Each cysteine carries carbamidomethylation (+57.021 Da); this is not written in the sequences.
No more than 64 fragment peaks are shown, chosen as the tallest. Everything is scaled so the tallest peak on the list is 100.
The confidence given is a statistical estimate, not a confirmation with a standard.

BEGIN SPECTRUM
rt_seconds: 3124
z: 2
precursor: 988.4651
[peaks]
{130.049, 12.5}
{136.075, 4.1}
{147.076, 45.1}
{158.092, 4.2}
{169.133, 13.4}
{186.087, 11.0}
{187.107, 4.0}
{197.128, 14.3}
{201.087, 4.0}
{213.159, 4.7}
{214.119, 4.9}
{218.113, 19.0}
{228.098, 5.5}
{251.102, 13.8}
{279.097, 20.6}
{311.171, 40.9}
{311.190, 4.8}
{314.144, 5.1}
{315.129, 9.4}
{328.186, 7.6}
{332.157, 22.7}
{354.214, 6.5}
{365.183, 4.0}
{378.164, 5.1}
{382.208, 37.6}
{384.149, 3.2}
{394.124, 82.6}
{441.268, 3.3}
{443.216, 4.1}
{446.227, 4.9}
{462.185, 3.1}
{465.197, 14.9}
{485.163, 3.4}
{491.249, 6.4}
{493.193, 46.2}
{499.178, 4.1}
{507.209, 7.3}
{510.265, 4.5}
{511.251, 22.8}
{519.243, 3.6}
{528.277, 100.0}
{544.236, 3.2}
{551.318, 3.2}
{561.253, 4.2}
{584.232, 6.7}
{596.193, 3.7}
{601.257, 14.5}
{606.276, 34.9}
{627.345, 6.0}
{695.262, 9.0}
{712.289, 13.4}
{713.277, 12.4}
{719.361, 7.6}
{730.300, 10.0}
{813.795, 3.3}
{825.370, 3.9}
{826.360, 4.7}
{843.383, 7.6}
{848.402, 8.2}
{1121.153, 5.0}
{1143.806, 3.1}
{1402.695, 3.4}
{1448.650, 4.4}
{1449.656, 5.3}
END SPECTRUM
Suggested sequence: DYDVLIEGNTDNVPVNAQ
Confidence in the match: firm
Modifications: none
Matched intensity: 79%
Backbone bonds with an ion: 11 of 17
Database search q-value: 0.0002
Precursor neutral mass: 1974.916 Da
Order taken from the database: D1-Y2, G8-N12, P14-V15
Ions assigned: y1-NH3 130.049 | Y immonium 136.075 | y1 147.076 | int NA-CO 158.092 | int VP-CO 169.133 | int NA 186.087 | int VP 197.128 | y2-NH3 201.087 | int VL 213.159 | int NV 214.119 | y2 218.113 | a2 251.102 | b2 279.097 | int NVP 311.171 | y3-H2O 314.144 | y3-NH3 315.129 | int DVL 328.186 | y3 332.157 | int YDV 378.164 | int PVNA 382.208 | b3 394.124 | int DVLI 441.268 | a4 465.197 | int YDVL 491.249 | b4 493.193 | y5-NH3 511.251 | y5 528.277 | b5 606.276 | y6 627.345 | b6 719.361 | b7 848.402 | b13 1448.650 | b13 iso1 1449.656

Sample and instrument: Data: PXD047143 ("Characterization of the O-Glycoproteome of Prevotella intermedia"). The sample was sourced from Prevotella intermedia ATCC 25611 = DSM 20706. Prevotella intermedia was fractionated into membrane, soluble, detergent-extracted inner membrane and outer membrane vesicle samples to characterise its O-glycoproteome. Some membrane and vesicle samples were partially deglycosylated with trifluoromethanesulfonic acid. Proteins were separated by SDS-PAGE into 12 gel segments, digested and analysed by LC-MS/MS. Sample conditions: strain: ATCC 25611. The enzyme used for digestion was trypsin. Note that the instrument was Orbitrap Fusion Lumos.